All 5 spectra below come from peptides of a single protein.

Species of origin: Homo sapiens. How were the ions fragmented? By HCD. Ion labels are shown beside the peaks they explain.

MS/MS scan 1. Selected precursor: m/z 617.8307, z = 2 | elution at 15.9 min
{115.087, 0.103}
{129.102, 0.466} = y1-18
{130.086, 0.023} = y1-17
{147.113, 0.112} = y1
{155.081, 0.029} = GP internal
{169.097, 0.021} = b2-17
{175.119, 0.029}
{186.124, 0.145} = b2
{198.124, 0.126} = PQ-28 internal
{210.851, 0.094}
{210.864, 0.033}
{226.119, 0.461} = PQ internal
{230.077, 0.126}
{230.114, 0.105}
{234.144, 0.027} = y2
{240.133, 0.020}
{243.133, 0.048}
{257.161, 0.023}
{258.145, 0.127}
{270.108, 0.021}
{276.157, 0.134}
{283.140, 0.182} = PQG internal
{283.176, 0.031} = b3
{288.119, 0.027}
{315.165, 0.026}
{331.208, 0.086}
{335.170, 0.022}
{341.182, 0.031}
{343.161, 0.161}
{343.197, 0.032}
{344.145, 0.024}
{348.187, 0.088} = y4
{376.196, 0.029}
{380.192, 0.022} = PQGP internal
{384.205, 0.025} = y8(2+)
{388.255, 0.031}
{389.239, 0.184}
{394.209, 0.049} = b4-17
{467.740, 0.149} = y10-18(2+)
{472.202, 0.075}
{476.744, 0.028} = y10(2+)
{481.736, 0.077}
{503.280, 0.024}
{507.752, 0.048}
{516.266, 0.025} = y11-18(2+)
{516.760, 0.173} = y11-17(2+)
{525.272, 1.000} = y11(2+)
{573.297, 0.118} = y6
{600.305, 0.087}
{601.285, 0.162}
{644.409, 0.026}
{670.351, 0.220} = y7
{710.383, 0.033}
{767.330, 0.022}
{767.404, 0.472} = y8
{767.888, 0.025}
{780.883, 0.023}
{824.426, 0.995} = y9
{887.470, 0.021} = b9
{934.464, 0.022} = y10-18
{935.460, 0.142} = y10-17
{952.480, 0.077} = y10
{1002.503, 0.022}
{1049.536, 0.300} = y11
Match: GKPQGPPPQGGSK (prob. 0.99)

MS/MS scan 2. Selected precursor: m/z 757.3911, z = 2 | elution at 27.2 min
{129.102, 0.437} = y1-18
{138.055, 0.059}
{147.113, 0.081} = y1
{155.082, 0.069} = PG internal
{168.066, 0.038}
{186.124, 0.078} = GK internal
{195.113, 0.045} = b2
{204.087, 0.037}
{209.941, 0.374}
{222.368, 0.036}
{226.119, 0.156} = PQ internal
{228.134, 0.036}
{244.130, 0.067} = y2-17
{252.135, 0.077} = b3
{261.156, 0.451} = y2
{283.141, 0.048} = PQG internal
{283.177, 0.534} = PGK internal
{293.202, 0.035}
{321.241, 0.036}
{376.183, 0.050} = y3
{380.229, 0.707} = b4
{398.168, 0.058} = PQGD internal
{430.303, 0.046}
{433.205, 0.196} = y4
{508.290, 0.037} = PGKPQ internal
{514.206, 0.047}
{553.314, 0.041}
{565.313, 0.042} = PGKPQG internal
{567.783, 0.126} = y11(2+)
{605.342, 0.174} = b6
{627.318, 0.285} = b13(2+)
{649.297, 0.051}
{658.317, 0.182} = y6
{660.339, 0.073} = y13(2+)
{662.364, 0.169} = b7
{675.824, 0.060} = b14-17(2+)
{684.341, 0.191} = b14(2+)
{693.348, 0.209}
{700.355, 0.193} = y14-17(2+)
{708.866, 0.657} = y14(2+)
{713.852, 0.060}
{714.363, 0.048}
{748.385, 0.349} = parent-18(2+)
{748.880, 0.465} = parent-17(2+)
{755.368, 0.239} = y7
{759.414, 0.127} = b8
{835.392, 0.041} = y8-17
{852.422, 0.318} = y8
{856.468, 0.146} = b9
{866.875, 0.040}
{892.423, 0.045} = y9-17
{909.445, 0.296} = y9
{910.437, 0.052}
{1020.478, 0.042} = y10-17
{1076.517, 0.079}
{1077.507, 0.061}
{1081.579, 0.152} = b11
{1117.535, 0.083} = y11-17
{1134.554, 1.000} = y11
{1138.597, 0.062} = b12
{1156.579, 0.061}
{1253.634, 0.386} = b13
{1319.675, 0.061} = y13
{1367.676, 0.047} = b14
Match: PPGKPQGPPPQGDNK (prob. 0.99)

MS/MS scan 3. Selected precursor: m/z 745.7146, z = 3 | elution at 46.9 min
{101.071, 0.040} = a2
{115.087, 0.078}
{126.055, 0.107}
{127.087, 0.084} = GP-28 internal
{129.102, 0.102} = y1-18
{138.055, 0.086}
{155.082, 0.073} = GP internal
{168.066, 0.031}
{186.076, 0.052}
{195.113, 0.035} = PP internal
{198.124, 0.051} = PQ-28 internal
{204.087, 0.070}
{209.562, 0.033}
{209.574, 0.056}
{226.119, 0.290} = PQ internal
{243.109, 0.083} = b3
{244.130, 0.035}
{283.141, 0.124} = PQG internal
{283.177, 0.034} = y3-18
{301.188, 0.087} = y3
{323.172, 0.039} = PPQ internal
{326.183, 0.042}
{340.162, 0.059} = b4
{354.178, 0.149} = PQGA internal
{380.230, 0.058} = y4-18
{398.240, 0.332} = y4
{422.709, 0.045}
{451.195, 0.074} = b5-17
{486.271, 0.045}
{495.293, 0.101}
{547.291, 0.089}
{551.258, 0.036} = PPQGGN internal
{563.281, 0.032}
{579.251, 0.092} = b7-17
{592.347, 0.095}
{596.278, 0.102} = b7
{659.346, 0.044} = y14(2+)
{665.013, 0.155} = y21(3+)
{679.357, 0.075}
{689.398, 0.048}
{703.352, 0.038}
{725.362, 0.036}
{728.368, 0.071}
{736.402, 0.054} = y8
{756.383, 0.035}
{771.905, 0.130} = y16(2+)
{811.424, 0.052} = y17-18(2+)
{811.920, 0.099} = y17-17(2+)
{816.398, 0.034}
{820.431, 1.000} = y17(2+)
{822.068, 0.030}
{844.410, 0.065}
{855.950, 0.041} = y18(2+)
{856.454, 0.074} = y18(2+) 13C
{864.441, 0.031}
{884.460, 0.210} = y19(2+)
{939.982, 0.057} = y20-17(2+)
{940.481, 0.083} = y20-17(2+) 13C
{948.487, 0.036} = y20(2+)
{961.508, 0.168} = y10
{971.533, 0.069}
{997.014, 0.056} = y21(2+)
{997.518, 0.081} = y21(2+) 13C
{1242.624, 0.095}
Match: AGNPQGAPPQGGNKPQGPPSPPGK (prob. 0.98)

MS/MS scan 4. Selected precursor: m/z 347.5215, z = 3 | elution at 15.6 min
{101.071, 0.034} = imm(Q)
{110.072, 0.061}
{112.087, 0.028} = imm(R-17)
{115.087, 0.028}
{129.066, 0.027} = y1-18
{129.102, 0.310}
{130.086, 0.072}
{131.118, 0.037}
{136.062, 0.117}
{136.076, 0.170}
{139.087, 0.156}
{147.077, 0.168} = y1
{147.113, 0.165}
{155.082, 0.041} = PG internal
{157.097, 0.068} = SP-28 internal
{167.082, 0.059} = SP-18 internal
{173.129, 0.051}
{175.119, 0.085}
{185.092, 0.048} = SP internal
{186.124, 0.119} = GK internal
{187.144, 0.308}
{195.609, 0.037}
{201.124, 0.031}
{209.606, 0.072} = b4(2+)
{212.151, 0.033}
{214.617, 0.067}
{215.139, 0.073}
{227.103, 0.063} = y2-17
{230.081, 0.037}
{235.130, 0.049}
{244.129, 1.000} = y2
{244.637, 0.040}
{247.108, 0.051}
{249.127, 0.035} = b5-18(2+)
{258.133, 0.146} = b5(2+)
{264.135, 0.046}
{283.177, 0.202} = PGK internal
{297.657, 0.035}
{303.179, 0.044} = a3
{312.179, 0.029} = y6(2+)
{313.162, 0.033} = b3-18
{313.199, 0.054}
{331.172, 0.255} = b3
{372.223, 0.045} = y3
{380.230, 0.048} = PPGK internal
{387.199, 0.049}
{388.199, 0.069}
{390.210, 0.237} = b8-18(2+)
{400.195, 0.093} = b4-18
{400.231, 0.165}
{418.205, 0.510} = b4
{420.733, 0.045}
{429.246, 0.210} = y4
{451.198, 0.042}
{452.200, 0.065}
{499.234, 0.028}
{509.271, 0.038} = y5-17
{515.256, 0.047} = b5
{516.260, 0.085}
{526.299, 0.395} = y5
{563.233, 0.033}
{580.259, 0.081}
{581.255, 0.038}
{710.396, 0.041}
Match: SSRSPPGKPQ (prob. 0.99)

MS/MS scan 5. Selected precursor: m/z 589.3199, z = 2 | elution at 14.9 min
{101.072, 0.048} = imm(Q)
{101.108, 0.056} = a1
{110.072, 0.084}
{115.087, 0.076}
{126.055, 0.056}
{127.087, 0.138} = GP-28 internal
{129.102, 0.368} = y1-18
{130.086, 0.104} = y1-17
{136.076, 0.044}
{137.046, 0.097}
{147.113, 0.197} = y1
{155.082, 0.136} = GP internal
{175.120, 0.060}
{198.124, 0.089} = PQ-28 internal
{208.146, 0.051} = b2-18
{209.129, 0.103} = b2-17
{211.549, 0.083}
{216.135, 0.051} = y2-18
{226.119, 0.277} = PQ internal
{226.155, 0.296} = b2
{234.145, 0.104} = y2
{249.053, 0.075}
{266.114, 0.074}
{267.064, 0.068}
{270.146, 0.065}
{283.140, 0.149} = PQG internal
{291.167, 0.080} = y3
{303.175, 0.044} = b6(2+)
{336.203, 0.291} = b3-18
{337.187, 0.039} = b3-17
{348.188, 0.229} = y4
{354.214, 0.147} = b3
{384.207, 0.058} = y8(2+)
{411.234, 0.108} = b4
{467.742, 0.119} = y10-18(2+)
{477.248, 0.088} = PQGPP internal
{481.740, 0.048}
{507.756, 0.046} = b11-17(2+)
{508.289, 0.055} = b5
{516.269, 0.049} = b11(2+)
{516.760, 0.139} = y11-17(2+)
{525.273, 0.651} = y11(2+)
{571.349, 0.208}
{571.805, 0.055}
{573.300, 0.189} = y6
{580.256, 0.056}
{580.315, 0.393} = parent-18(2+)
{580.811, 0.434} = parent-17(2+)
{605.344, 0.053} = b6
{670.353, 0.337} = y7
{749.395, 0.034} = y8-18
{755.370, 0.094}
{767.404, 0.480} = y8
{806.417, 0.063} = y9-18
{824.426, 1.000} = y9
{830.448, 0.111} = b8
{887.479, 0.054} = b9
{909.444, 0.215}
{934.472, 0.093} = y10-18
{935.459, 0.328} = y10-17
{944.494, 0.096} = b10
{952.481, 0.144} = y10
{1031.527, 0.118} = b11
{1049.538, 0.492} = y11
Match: KPQGPPPQGGSK (prob. 0.99)

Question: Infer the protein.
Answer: Basic salivary proline-rich protein 2 (PRB2, P02812).

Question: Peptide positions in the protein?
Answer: AGNPQGAPPQGGNKPQGPPSPPGK (33-56), PPGKPQGPPPQGDNK (155-169), SSRSPPGKPQ (172-181), GKPQGPPPQGGSK (281-293), KPQGPPPQGGSK (282-293).

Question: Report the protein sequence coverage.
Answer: The covered part amounts to 62 of 416 residues (15%).